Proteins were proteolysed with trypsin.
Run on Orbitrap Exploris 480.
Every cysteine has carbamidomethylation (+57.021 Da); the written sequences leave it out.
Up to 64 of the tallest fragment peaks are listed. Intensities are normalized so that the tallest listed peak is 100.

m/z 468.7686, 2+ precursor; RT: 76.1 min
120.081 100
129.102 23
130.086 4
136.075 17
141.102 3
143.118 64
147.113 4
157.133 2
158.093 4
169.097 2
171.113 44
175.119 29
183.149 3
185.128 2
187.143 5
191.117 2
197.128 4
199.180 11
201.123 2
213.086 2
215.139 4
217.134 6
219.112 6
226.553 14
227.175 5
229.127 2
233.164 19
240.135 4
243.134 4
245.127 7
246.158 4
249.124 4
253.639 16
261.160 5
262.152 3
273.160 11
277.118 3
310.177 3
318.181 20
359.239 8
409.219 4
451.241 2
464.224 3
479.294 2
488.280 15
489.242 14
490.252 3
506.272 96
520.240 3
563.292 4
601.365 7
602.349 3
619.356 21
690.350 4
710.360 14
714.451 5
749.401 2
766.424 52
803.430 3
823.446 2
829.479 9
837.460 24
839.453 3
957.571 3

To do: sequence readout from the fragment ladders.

Precursor at m/z 468.7686 and 2+, hence neutral mass 935.523 Da.

With water plus a proton (19.018) as the starting point, the y ladder from the C-terminus reads:
y1 175.119: +156.101 = R
y2 262.152: +87.033 = S
y3 409.219: +147.067 = F
y4 506.272: +97.053 = P
y5 619.356: +113.084 = L/I
y6 766.424: +147.068 = F
y7 837.460: +71.036 = A
The gap from the last y ion to the whole peptide (MH+) is 99.07, which corresponds to V

Reading from the N-terminal end, the b series starts at a proton (1.007):
b2 171.113: +170.106 = tentatively A + V, or G + L/I, order unknown
b3 318.181: +147.068 = F

The peptide VAFLPFSR is the match, with a theoretical mass of 935.523 Da. Note that the steps do not separate L from I.

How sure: 0.99
Matched peaks: imm F at 120.081; y4 at 506.272; a2 at 143.118; y6 at 766.424; b2 at 171.113; y1 at 175.119; y7 at 837.460; y5 at 619.356; b3 at 318.181; int. FL-CO at 233.164; y4^2 at 253.639; y4-NH3 at 489.242; y2-NH3 at 245.127; int. AF at 219.112; int. FL at 261.160; y3 at 409.219; y1-NH3 at 158.093; y2 at 262.152; y6-NH3 at 749.401; int. AF-CO at 191.117